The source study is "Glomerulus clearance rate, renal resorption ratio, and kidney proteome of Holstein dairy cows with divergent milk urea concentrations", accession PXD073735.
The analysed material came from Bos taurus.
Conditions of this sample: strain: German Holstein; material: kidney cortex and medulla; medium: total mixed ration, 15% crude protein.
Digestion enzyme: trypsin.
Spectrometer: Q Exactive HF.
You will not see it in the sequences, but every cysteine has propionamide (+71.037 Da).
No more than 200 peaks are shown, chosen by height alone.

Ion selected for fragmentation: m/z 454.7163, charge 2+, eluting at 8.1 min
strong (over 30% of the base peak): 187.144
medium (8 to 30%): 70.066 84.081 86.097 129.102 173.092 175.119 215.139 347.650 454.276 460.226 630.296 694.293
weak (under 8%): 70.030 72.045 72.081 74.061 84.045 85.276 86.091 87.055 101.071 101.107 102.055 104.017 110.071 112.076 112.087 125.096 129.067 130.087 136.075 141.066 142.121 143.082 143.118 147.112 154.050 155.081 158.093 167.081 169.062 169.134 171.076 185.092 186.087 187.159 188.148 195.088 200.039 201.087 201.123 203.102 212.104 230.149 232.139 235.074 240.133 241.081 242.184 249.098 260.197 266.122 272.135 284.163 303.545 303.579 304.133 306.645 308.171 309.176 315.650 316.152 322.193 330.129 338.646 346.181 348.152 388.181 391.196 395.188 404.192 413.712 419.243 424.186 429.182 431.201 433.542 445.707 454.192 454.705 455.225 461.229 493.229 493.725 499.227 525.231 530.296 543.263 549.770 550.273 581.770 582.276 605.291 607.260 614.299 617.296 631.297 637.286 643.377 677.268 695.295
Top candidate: TLSM(ox)NNGR, 99%
Mods: oxidation on M4; Chemical formula: C34H61N13O14S; Monoisotopic mass: 907.4182 Da; Backbone bonds with an ion: 7 of 7; From protein: Sushi domain containing 2 (SUSD2, F1MSE7); Position in protein: 154-161; Neutral mass: 907.418 Da; Residues the ladder does not order: none
Interpreted peaks:
74.06 a1+
86.10 immonium L/I
87.06 immonium N
112.09 immonium R-NH3
158.09 y1-NH3+
175.12 y1+
187.14 a2+
188.15 a2+ iso1
201.12 internal-LS
215.14 b2+
232.14 y2+
235.07 internal-SM(ox)
272.14 y5-CH4SO++
284.16 b3-H2O+
304.13 y5++
315.65 y6-CH4SO++
316.15 y6-CH4SO++ iso1
338.65 y6-H2O++
346.18 y3+
347.65 y6++
348.15 y6++ iso1
395.19 y7-H2O++
404.19 y7++
431.20 b4-H2O+
445.71 precursor-H2O++
460.23 y4+
461.23 y4+ iso1
543.26 y5-CH4SO+
607.26 y5+
630.30 y6-CH4SO+
631.30 y6-CH4SO+ iso1
677.27 y6-NH3+
694.29 y6+
695.30 y6+ iso1